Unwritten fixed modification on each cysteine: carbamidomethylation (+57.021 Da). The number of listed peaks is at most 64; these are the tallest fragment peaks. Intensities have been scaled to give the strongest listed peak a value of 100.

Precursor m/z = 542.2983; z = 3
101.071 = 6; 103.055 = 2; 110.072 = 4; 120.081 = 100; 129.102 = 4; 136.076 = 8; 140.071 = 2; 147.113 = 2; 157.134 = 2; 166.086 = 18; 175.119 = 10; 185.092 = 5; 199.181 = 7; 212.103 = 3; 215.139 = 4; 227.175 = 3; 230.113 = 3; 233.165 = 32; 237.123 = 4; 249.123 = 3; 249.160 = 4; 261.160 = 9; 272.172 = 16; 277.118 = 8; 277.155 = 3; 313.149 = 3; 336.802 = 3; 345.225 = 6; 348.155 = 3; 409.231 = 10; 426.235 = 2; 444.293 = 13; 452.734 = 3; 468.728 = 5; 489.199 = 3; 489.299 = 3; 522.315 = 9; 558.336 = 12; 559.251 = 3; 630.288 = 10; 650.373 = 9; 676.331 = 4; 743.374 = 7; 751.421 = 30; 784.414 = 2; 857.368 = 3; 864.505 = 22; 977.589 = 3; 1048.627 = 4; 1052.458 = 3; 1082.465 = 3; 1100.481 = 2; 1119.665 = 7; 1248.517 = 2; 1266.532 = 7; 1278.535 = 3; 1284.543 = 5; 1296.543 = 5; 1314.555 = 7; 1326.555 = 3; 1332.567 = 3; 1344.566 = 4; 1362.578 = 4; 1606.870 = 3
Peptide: QTFEAAILTQLHPR
Probability correct: 99%
Also possible: n/a
Mods: none | Theoretical neutral mass: 1623.8733 Da | Share of listed intensity explained: 59% | Cleavages seen: 11 of 13 | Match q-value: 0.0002 | Source protein: Exosome complex component RRP41 (EXOSC4, Q9NPD3) | Position in protein: 105-118 | Organism: Homo sapiens | Order not fixed by the main ion series: Q1-T2, F3-E4
Annotated peaks: 175.12 (y1), 272.17 (y2), 409.23 (y3), 522.32 (y4), 650.37 (y5), 751.42 (y6), 864.51 (y7), 977.59 (y8), 489.30 (y8++), 1048.63 (y9), 1119.67 (y10), 230.11 (b2), 212.10 (b2-H2O), 489.20 (b4-NH3), 559.25 (b5-H2O), 630.29 (b6-H2O), 743.37 (b7-H2O), 101.07 (a1), 199.18 (int IL-CO), 215.14 (int LT), 227.18 (int IL), 249.12 (int TF), 277.12 (int FE), 348.16 (int FEA), 110.07 (Imm-H), 120.08 (Imm-F)

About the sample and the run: The sample originates from Homo sapiens. Conditions of this sample: strain: HEK293; material: cell lysate pull-down (bound fraction); extract: nanotrap immunoprecipitation. Protein cleavage by trypsin. The mass spectrometer was Q Exactive HF. Charge deconvolution was applied to those fragments whose charge was readable.